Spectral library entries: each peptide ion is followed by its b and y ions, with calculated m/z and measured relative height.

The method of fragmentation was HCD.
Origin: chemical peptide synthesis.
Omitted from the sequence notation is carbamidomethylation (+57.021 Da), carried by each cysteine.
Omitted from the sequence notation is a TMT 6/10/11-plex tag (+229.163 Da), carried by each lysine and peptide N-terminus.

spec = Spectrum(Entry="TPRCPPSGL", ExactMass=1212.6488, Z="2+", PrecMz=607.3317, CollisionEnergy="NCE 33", peak_list=[(132.10, 300, "y1"), (189.12, 600, "y2"), (331.22, 5600, "b1"), (372.70, 3601, "b4(2+)"), (373.21, 2199, "y4"), (421.23, 1000, "b5(2+)"), (469.76, 1000, "b6(2+)"), (470.26, 9999, "y5"), (513.27, 2099, "b7(2+)"), (541.78, 2099, "b8(2+)"), (584.37, 1200, "b3"), (630.29, 800, "y6"), (744.40, 1100, "b4"), (786.39, 200, "y7"), (883.45, 5297, "y8")])

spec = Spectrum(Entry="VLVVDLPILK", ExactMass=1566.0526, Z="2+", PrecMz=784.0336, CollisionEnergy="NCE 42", peak_list=[(329.24, 9901, "b1"), (376.28, 6298, "y1"), (442.32, 9999, "b2"), (489.36, 4799, "y2"), (541.39, 6498, "b3"), (602.44, 600, "y3"), (640.46, 1700, "b4"), (699.50, 7299, "y4"), (755.49, 9599, "b5"), (812.58, 2500, "y5"), (868.57, 1999, "b6"), (927.61, 1100, "y6"), (965.62, 300, "b7"), (1026.68, 800, "y7"), (1078.71, 300, "b8"), (1125.74, 300, "y8"), (1238.83, 200, "y9")])

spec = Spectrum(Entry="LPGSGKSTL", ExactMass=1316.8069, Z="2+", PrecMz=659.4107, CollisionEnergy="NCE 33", peak_list=[(343.25, 9999, "b1"), (440.31, 100, "b2"), (488.29, 2900, "y8(2+)"), (497.33, 100, "b3"), (499.82, 400, "b6(2+)"), (543.34, 400, "b7(2+)"), (584.36, 100, "b4"), (593.86, 700, "b8(2+)"), (641.38, 100, "b5"), (734.46, 200, "y5"), (821.49, 200, "y6"), (878.51, 200, "y7"), (975.57, 5097, "y8")])

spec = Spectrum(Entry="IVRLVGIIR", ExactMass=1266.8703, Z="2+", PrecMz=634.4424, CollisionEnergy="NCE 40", peak_list=[(175.12, 9999, "y1"), (288.20, 600, "y2"), (343.25, 2900, "b1"), (434.30, 500, "b6(2+)"), (442.32, 900, "b2"), (458.31, 800, "y4"), (463.32, 1000, "y8(2+)"), (490.84, 1100, "b7(2+)"), (547.39, 1100, "b8(2+)"), (557.38, 900, "y5"), (598.42, 600, "b3"), (670.46, 1200, "y6"), (867.60, 700, "b6"), (980.68, 1600, "b7")])

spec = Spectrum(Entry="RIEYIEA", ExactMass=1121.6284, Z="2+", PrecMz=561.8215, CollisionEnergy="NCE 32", peak_list=[(219.10, 500, "y2"), (386.27, 400, "b1"), (396.23, 3200, "b4(2+)"), (452.78, 3300, "b5(2+)"), (499.36, 100, "b2"), (517.30, 9999, "b6(2+)"), (628.40, 1200, "b3"), (791.46, 3000, "b4"), (904.55, 1800, "b5"), (1033.59, 500, "b6")])

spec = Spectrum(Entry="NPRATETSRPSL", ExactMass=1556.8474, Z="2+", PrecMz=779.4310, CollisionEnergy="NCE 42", peak_list=[(219.13, 1999, "y2"), (316.19, 4499, "y3"), (344.21, 9999, "b1"), (449.75, 1000, "b6(2+)"), (472.29, 900, "y4"), (543.79, 1300, "b8(2+)"), (559.32, 900, "y5"), (597.37, 900, "b3"), (607.83, 3200, "y11(2+)"), (621.84, 5097, "b9(2+)"), (660.37, 2900, "y6"), (713.88, 2500, "b11(2+)"), (890.46, 1300, "y8"), (898.49, 1500, "b6"), (961.49, 2099, "y9"), (1086.57, 1500, "b8")])

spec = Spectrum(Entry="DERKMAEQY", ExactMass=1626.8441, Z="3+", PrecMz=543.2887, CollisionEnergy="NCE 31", peak_list=[(182.08, 1000, "y1"), (310.14, 200, "y2"), (345.20, 4399, "b1"), (559.82, 100, "b5(2+)"), (577.81, 800, "y7(2+)"), (642.33, 9999, "y8(2+)"), (659.86, 1000, "b7(2+)"), (723.89, 600, "b8(2+)"), (998.52, 200, "y6")])

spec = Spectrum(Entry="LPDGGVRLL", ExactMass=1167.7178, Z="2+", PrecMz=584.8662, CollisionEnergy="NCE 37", peak_list=[(245.19, 600, "y2"), (343.25, 8598, "b1"), (401.29, 200, "y3"), (413.74, 300, "y8(2+)"), (440.31, 100, "b2"), (462.78, 3100, "b7(2+)"), (519.32, 400, "b8(2+)"), (555.33, 5600, "b3"), (557.38, 100, "y5"), (612.36, 400, "b4"), (614.40, 9999, "y6"), (669.38, 1800, "b5"), (729.43, 800, "y7"), (768.45, 700, "b6"), (826.48, 7099, "y8")])

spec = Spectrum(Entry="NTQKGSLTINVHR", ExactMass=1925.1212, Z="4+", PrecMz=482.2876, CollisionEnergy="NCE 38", peak_list=[(156.59, 200, "y2(2+)"), (175.12, 4299, "y1"), (206.13, 200, "y3(2+)"), (263.15, 600, "y4(2+)"), (312.18, 2300, "y2"), (319.69, 300, "y5(2+)"), (344.21, 900, "b1"), (370.21, 300, "y6(2+)"), (411.25, 2099, "y3"), (445.26, 1000, "b2"), (465.79, 2800, "b4(2+)"), (494.30, 3701, "b5(2+)"), (498.78, 200, "y9(2+)"), (525.29, 7699, "y4"), (528.31, 400, "y12(3+)"), (537.82, 9999, "b6(2+)"), (573.32, 500, "b3"), (594.36, 4599, "b7(2+)"), (638.37, 2900, "y5"), (644.88, 5297, "b8(2+)"), (677.41, 200, "y10(2+)"), (701.43, 400, "b9(2+)"), (739.42, 1899, "y6"), (758.45, 700, "b10(2+)"), (852.51, 200, "y7")])

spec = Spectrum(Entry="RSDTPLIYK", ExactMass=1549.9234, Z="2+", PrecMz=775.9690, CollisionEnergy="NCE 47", peak_list=[(345.19, 200, "b4(2+)"), (376.28, 4499, "y1"), (386.27, 3401, "b1"), (393.72, 300, "b5(2+)"), (450.26, 300, "b6(2+)"), (473.30, 1700, "b2"), (539.34, 4099, "y2"), (588.33, 9999, "b3"), (652.42, 1200, "y3"), (689.38, 700, "b4"), (765.51, 300, "y4"), (862.56, 900, "y5"), (899.51, 700, "b6"), (1012.60, 200, "b7"), (1175.66, 300, "b8")])

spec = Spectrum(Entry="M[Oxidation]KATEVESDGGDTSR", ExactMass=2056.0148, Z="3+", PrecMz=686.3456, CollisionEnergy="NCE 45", peak_list=[(175.12, 4899, "y1"), (262.15, 1300, "y2"), (363.20, 9301, "y3"), (377.21, 100, "b1"), (403.25, 100, "b3(2+)"), (453.78, 100, "b4(2+)"), (478.23, 400, "y4"), (518.30, 700, "b5(2+)"), (535.25, 400, "y5"), (567.83, 200, "b6(2+)"), (576.24, 100, "y11(2+)"), (592.27, 9999, "y6"), (632.35, 200, "b7(2+)"), (707.30, 800, "y7"), (794.33, 2099, "y8"), (840.92, 600, "y14(2+)"), (923.37, 1200, "y9"), (1022.44, 1300, "y10"), (1151.48, 1300, "y11"), (1252.53, 700, "y12"), (1323.57, 700, "y13")])

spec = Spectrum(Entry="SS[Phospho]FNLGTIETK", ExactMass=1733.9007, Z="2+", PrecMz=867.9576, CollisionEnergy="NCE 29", peak_list=[(317.20, 5497, "b1"), (376.28, 7201, "y1"), (477.32, 9999, "y2"), (484.20, 3701, "b2"), (606.37, 6498, "y3"), (631.27, 600, "b3"), (719.45, 3501, "y4"), (745.31, 3200, "b4"), (820.50, 3300, "y5"), (858.40, 3501, "b5"), (877.52, 9701, "y6"), (915.42, 800, "b6"), (990.60, 2800, "y7"), (1104.65, 2400, "y8"), (1129.55, 500, "b8"), (1251.71, 3401, "y9"), (1258.59, 600, "b9")])